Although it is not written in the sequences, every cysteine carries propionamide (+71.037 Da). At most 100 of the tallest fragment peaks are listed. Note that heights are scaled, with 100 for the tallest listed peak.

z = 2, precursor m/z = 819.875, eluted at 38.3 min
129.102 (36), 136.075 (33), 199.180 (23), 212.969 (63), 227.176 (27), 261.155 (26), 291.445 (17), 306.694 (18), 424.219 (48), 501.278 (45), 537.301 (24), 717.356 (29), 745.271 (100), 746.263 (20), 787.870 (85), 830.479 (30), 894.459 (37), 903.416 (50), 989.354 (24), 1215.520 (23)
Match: (+27.99)-SEDRNDPM(+15.99)LLYNK 0.30
Peak annotations:
745.27 b6
787.87 parent-CH4SO²⁺
424.22 y3
894.46 y7
129.10 y1-H2O
136.08 immonium Y
227.18 int. LL
261.16 y2
537.30 y4
989.35 b8
1215.52 b10
199.18 int. LL-CO

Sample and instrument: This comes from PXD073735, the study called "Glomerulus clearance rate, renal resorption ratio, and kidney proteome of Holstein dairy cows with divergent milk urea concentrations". Sample source (organism): Bos taurus. Recorded for this sample: strain: German Holstein; material: kidney cortex and medulla; medium: total mixed ration, 15% crude protein. The digest was prepared with trypsin. Mass spectrometer used: Q Exactive HF.